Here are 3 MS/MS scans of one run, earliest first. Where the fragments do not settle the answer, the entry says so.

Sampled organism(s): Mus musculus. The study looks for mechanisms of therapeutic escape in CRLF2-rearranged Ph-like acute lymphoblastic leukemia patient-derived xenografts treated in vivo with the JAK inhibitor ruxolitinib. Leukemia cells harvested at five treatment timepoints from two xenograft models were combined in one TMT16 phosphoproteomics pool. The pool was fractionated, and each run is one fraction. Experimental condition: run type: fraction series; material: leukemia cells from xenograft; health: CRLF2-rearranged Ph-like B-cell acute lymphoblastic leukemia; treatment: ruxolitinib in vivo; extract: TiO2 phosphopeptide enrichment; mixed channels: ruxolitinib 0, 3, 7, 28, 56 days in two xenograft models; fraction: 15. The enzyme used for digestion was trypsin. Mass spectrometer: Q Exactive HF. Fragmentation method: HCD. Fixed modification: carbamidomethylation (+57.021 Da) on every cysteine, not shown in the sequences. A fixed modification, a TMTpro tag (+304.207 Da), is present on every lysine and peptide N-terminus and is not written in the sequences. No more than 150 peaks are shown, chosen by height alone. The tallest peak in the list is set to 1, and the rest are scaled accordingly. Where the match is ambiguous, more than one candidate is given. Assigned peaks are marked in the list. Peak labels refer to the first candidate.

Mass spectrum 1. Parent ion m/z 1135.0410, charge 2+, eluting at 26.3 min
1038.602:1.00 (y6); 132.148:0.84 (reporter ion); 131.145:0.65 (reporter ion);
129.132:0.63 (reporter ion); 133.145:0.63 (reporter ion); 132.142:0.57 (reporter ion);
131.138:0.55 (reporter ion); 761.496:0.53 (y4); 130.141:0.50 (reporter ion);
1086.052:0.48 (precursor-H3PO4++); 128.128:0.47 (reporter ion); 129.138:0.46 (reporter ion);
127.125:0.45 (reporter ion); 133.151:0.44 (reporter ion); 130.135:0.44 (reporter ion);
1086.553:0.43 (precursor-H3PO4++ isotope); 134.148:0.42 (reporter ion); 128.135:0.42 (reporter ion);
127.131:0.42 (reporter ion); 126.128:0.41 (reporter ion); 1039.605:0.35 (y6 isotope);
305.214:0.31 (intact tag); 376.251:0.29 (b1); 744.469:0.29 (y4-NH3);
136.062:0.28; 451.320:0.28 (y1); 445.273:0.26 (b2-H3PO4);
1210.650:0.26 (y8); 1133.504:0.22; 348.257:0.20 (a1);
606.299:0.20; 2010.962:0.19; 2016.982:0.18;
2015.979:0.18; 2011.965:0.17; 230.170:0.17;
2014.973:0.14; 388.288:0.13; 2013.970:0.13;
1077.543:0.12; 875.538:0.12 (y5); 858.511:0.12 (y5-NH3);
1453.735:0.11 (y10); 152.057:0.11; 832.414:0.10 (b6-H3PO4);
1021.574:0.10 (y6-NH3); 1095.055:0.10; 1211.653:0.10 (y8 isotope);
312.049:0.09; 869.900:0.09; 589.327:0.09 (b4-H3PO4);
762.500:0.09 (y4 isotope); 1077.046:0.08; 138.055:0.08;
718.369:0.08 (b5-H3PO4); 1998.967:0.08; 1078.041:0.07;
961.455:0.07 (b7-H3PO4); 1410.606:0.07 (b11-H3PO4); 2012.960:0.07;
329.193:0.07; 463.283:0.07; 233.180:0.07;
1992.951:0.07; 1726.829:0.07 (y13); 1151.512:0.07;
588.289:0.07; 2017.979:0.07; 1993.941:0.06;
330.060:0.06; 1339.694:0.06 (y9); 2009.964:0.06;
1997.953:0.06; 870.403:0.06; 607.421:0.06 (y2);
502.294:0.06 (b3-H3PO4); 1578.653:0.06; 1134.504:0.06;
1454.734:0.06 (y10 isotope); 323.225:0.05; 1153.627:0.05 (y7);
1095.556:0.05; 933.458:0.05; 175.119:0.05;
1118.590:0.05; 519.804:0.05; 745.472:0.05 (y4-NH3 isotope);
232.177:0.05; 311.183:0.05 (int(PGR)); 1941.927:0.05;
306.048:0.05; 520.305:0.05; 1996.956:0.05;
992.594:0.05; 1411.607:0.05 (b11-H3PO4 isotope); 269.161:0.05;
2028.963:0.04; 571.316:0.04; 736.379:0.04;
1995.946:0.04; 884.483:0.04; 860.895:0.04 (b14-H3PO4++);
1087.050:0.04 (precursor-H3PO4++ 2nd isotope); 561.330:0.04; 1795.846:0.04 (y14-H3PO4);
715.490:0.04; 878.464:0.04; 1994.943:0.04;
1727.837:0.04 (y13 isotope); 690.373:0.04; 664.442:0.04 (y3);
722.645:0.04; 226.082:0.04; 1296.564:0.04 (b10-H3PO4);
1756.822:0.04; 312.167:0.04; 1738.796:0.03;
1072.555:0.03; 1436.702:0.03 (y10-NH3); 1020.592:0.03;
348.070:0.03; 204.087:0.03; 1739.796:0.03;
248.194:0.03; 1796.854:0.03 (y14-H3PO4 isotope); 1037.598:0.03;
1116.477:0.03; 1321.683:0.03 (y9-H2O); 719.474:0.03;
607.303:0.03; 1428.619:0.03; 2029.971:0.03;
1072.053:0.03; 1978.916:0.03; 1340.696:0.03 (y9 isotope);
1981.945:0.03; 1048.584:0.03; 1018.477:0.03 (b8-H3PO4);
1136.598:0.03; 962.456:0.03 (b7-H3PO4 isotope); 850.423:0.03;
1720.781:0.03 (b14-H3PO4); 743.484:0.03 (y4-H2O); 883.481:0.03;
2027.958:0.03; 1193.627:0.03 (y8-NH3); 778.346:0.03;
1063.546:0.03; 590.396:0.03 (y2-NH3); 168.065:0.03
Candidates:
  AS[Phospho]GSENEGDYNPGRK (moderate)
  ASGS[Phospho]ENEGDYNPGRK (very low)

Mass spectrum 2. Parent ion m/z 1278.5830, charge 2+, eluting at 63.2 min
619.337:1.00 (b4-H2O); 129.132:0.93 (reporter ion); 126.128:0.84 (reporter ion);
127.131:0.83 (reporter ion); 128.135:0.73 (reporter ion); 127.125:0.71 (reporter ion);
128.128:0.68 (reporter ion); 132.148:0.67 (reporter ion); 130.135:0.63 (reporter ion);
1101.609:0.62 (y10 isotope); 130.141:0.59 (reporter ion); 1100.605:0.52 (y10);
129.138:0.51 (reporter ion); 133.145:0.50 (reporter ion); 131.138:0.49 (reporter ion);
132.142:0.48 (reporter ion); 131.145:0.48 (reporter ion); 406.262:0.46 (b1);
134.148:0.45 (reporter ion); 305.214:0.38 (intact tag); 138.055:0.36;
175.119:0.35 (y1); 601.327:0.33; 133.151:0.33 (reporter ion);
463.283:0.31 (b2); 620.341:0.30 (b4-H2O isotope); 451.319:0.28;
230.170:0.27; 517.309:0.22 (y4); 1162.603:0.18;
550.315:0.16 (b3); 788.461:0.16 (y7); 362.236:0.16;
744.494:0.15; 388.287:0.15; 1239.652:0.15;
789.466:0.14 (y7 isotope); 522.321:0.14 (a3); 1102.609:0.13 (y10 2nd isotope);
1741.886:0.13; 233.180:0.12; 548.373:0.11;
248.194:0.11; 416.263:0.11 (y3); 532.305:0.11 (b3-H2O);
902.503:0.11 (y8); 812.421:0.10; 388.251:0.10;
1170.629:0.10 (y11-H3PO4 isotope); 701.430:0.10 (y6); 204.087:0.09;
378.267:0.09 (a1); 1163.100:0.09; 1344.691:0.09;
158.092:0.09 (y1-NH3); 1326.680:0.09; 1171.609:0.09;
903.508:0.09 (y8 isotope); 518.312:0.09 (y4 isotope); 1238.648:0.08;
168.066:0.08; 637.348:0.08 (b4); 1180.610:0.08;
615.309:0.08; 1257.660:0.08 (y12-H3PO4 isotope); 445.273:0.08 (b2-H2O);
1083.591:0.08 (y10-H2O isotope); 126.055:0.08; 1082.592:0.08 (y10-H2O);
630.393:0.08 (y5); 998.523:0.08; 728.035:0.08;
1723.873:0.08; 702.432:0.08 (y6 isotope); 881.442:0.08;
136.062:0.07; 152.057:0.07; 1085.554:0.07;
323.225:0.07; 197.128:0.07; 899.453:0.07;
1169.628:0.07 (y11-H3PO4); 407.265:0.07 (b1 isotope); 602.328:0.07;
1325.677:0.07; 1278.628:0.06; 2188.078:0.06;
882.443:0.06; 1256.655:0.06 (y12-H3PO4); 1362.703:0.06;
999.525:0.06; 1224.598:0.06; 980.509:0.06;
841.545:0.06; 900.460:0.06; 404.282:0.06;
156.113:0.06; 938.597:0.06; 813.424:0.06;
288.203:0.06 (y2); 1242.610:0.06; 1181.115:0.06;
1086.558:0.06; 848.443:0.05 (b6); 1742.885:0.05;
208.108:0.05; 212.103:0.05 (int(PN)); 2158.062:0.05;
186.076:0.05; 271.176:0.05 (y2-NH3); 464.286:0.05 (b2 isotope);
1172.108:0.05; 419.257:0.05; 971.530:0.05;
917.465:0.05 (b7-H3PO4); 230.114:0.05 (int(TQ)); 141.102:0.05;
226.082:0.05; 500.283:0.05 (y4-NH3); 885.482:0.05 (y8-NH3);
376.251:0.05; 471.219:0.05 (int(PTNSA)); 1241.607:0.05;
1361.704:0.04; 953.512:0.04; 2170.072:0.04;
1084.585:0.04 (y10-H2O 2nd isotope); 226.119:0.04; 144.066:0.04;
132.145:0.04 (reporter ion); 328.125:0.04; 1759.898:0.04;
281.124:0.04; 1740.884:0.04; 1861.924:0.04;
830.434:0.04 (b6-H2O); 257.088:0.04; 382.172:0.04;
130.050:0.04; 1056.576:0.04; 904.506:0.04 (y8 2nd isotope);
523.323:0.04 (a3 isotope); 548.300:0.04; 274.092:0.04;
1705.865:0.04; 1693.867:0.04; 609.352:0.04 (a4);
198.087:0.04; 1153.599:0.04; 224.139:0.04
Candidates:
  TGSSPNS[Phospho]VSSS[Phospho]PTNSAITQLR selected as M+1 (low)
  TGSSPNSVS[Phospho]SS[Phospho]PTNSAITQLR selected as M+1 (very low)
  TGSS[Phospho]PNSVSSS[Phospho]PTNSAITQLR selected as M+1 (very low)

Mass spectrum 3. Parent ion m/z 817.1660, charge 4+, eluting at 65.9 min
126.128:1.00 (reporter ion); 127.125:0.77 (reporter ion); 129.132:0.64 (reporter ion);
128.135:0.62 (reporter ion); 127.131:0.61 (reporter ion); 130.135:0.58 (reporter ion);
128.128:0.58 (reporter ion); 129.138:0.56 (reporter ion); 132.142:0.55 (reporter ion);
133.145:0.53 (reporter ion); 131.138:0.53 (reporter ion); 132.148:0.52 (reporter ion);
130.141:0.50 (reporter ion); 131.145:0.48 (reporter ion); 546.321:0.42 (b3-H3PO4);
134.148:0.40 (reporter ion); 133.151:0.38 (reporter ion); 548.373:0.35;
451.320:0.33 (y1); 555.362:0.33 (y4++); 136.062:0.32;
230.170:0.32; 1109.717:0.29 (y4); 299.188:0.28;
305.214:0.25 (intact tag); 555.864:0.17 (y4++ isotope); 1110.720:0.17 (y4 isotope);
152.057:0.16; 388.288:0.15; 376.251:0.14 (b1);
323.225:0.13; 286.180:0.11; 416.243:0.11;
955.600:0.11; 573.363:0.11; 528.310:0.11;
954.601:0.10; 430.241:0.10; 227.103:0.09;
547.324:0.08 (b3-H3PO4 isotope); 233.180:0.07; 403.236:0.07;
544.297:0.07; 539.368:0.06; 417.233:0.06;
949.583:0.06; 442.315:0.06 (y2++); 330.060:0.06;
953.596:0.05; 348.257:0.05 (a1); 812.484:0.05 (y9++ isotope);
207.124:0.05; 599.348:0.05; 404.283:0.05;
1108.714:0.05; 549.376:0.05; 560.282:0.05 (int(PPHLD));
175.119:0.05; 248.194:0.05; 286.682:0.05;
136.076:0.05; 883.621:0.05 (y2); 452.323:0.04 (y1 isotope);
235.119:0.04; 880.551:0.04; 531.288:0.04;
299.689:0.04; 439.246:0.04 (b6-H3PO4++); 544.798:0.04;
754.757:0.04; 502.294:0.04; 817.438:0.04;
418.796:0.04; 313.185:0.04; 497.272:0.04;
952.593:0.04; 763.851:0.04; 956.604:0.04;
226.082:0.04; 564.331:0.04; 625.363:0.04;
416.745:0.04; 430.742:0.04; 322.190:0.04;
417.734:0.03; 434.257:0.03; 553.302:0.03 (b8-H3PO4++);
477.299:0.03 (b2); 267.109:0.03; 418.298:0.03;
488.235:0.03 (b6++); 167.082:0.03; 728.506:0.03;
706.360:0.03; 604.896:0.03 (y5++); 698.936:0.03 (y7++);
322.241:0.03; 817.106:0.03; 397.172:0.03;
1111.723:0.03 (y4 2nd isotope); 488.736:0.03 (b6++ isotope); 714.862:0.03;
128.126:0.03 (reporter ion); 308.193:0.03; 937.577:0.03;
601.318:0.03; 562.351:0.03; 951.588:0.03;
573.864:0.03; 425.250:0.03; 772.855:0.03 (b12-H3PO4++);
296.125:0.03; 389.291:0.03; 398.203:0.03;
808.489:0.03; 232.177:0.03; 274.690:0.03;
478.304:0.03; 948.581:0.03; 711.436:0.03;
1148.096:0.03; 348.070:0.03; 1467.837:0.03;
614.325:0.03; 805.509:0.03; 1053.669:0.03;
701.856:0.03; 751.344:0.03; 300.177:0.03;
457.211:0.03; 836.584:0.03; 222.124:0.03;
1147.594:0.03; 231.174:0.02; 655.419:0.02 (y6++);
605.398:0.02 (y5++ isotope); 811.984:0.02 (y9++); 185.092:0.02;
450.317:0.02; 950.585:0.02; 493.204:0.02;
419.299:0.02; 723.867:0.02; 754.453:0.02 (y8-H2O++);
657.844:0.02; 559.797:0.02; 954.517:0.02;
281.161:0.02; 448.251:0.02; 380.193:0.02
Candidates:
  ATS[Phospho]PPHLDGTS[Phospho]NPESTVPEKK selected as M+1 (low)
  ATS[Phospho]PPHLDGT[Phospho]SNPESTVPEKK selected as M+1 (low)